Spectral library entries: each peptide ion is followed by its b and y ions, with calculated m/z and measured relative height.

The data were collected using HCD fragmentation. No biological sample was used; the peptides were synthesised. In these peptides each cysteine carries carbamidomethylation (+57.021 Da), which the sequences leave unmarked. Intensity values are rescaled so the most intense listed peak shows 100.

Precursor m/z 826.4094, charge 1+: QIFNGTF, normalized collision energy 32
242.150: 100 b2
389.218: 57 b3
166.086: 21 y1
585.267: 18 y5
267.134: 16 y2
324.155: 16 y3
438.198: 7 y4
661.330: 7 b6

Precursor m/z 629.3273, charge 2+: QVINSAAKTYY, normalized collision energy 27
1030.520: 100 y9
228.134: 96 b2
917.436: 78 y8
182.081: 42 y1
803.393: 42 y7
645.324: 34 y5
345.145: 32 y2
716.361: 28 y6
574.287: 27 y4
341.218: 19 b3
913.510: 16 b9
538.790: 6 b10++
684.367: 6 b7
812.462: 6 b8
1076.573: 6 b10
446.192: 5 y3
455.261: 5 b4
1129.589: 5 y10
542.293: 4 b5
459.222: 3 y8++
613.330: 3 b6

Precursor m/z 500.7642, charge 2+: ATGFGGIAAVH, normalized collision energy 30
624.346: 100 y7
828.436: 57 y9
156.077: 46 y1
173.092: 43 b2
397.219: 36 y4
567.325: 29 y6
255.145: 22 y2
326.182: 17 y3
771.415: 17 y8
386.211: 11 y8++
510.303: 10 y5
230.114: 7 b3
465.246: 6 y10++
377.182: 4 b4
312.677: 2 y7++
414.722: 2 y9++
434.203: 2 b5
929.484: 2 y10

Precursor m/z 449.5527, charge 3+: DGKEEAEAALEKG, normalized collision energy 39
204.134: 100 y2
333.177: 44 y3
446.261: 37 y4
517.298: 27 y5
559.236: 27 b5
630.273: 25 b6
430.193: 22 b4
588.335: 13 y6
301.151: 11 b3
759.316: 10 b7
173.056: 4 b2
223.634: 3 y4++
259.153: 3 y5++
280.122: 3 b5++
315.640: 3 b6++
830.353: 3 b8
380.161: 2 b7++
717.378: 1 y7

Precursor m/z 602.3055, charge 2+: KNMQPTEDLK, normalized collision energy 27
260.197: 100 y2
944.414: 100 b8
702.367: 90 y6
1075.509: 70 y9
961.466: 40 y8
147.113: 30 y1
502.244: 20 b4
1057.498: 20 b9
830.425: 10 y7

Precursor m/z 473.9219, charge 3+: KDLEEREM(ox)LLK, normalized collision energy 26
646.332: 100 y10++
588.818: 28 y9++
467.755: 25 y7++
147.113: 24 y1
637.326: 19 b10++
580.784: 17 b9++
524.242: 11 b8++
532.276: 9 y8++
486.256: 5 b4
244.129: 4 b2
260.197: 4 y2
450.725: 3 b7++
357.213: 2 b3
373.281: 2 y3
403.234: 2 y6++
520.316: 2 y4

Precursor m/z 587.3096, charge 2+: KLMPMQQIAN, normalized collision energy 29
133.061: 100 y1
373.227: 82 b3
857.437: 62 b7
204.098: 56 y2
970.521: 41 b8
1041.558: 38 b9
801.392: 37 y7
429.222: 26 b7++
729.379: 21 b6
601.320: 17 b5
365.193: 14 b6++
485.764: 12 b8++
242.186: 8 b2
317.182: 6 y3
445.241: 6 y4
932.433: 6 y8
521.283: 5 b9++
573.299: 4 y5
470.280: 3 b4
704.340: 3 y6

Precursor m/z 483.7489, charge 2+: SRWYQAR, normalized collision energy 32
723.357: 100 y5
537.278: 55 y4
175.119: 52 y1
721.342: 36 b5
593.283: 27 b4
244.140: 24 b2
792.379: 24 b6
374.215: 19 y3
246.156: 11 y2
440.233: 8 y6++
430.220: 6 b3

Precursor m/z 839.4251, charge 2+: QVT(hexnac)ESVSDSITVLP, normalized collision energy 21
116.071: 100 y1
229.155: 81 y2

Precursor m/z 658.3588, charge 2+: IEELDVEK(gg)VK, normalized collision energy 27
243.134: 100 b2
1073.584: 78 y8
831.457: 73 y6
372.177: 62 b3
944.541: 46 y7
617.362: 39 y4
716.430: 29 y5
1202.626: 19 y9
488.319: 17 y3
601.817: 15 y9++
537.295: 12 y8++
147.113: 11 y1
600.288: 10 b5
246.181: 8 y2
485.261: 8 b4
699.356: 6 b6
472.774: 3 y7++
828.399: 3 b7
1169.605: 3 b9
1070.536: 2 b8
416.232: 1 y6++

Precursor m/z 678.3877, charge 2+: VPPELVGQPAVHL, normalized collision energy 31
628.854: 100 y12++
1159.647: 40 y11
536.308: 23 b5
197.128: 21 b2
269.161: 21 y2
721.399: 15 y7
580.327: 11 y11++
820.468: 10 y8
988.546: 9 b10
635.376: 4 b6
933.552: 4 y9
368.229: 3 y3
423.224: 3 b4
439.266: 3 y4
1062.594: 2 y10
1087.615: 1 b11